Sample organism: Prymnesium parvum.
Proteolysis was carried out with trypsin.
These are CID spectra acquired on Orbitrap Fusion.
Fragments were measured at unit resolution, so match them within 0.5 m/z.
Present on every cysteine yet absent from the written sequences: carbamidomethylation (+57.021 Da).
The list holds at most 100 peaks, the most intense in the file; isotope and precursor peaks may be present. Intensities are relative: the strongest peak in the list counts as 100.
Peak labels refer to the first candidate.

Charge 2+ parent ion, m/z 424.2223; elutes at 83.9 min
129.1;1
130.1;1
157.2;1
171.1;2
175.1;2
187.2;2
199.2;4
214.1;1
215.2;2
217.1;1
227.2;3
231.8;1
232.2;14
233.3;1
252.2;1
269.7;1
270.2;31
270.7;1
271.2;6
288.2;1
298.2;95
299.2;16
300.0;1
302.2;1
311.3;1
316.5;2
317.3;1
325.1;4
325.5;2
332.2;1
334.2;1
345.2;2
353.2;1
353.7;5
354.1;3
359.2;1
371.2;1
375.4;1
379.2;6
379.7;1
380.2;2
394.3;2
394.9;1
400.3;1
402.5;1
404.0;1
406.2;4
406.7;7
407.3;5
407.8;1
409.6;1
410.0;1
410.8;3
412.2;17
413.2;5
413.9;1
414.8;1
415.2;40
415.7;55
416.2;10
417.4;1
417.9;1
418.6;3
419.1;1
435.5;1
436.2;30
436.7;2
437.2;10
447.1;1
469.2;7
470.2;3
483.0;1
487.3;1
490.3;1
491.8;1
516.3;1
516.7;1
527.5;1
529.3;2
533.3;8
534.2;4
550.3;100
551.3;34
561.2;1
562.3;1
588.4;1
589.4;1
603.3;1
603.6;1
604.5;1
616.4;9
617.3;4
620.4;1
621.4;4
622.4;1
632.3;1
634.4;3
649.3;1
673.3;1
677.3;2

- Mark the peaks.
  175.1 = y1 | 232.2 = y2 | 379.2 = y3 | 436.2 = y4 | 550.3 = y5 | 353.7 = y7 2+ | 199.2 = b2 | 298.2 = b3 | 412.2 = b4 | 469.2 = b5 | 616.4 = b6 | 533.3 = y5-NH3 | 270.2 = a3 | 415.7 = precursor-H2O 2+ | 413.2 = b4 isotope | 470.2 = b5 isotope | 551.3 = y5 isotope | 617.3 = b6 isotope

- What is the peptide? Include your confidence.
  * [Formyl]-LGVNGFGR (prob. 0.90)

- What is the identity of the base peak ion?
  m/z 550.3 is y5: the last 5 residues (NGFGR), charge 1+.

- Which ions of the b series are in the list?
  b2, b3, b4, b5 and b6.